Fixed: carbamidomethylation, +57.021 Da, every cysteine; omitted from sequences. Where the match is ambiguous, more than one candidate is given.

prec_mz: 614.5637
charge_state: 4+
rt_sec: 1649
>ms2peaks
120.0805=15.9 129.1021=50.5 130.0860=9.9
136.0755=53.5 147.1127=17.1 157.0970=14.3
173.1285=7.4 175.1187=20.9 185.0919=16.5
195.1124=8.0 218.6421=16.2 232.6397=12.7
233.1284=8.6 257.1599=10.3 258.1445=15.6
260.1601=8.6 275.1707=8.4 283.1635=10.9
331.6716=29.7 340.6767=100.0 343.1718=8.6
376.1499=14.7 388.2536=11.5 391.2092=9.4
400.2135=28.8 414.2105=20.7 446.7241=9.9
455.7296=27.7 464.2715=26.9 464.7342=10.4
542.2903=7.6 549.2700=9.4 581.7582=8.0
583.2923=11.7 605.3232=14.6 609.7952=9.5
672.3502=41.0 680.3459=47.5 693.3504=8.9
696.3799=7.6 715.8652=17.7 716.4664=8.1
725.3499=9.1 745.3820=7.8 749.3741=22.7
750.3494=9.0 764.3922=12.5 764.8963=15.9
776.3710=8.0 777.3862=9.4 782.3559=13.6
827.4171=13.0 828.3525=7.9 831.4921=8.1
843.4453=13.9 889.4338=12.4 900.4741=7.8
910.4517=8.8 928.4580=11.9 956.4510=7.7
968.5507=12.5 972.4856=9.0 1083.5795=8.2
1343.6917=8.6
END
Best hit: ARVHTDFTPSPYDHDSLKLQK - almost certain
Error: -1.4 ppm
Measured neutral mass: 2454.226 Da
Annotated peaks: 147.1127: y1, 275.1707: y2, 388.2536: y3, 716.4664: y6, 831.4921: y7, 968.5507: y8, 1083.5795: y9, 542.2903: y9^2+, 1343.6917: y11, 672.3502: y11^2+, 715.8652: y12^2+, 764.3922: y13^2+, 464.2715: b4, 232.6397: b4^2+, 283.1635: b5^2+, 680.3459: b6, 340.6767: b6^2+, 827.4171: b7, 414.2105: b7^2+, 928.4580: b8, 464.7342: b8^2+, 129.1021: y1-H2O, 130.0860: y1-NH3, 257.1599: y2-H2O, 258.1445: y2-NH3, 331.6716: b6-H2O^2+, 910.4517: b8-H2O, 455.7296: b8-H2O^2+, 157.0970: internal PS-CO, 185.0919: internal PS, 376.1499: internal PYD, 120.0805: immonium F, 136.0755: immonium Y, 764.8963: y13^2+ M+1

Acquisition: The sample material stems from Homo sapiens. Conditions of this sample: clinical group: histologically normal; time: adult; material: natural killer cells; extract: basic reversed-phase peptide fractionation; method: basic reversed-phase fractionation, LTQ Orbitrap Elite; fraction: 12. The proteins were cleaved with trypsin. Fragmented by HCD.